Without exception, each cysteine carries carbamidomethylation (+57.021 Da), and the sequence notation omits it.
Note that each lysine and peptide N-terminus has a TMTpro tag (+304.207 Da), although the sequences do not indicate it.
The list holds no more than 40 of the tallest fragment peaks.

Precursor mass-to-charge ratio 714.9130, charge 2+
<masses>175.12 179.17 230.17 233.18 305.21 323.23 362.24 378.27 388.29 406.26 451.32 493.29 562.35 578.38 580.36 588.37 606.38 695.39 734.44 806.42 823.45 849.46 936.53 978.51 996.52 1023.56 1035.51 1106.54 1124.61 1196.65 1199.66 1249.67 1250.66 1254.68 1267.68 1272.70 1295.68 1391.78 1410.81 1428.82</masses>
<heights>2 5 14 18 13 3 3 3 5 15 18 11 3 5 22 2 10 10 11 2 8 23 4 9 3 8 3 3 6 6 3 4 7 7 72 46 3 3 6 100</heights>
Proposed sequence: TSLQDEK - confident, 99%
Chemical formula: C49[13C]14H107N11[15N]4O21
Explained intensity: 56%
Cleavages seen: 6 of 6
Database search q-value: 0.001
Protein match: Myosin-11 isoform X1 (MYH11, A0A9F5IT46)
Position in protein: 1732-1738
Assignments:
* 1428.82 = precursor
* 849.46 = b5
* 580.36 = y2
* 451.32 = y1
* 406.26 = b1
* 305.21 = tag ion
* 734.44 = b4
* 493.29 = b2
* 695.39 = y3
* 606.38 = b3
* 978.51 = b6
* 1023.56 = y6
* 823.45 = y4
* 578.38 = a3
* 936.53 = y5
* 562.35 = y2-H2O
* 378.27 = a1
* 588.37 = b3-H2O
* 806.42 = y4-NH3

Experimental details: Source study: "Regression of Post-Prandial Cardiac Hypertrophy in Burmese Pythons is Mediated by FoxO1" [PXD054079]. Origin (species): Python bivittatus. Peptides were generated by digestion with trypsin. Tandem mass spectra were obtained on Q Exactive HF-X. Peaks come from MaxQuant's processed lists, in which most multiply charged fragments are given as 1+.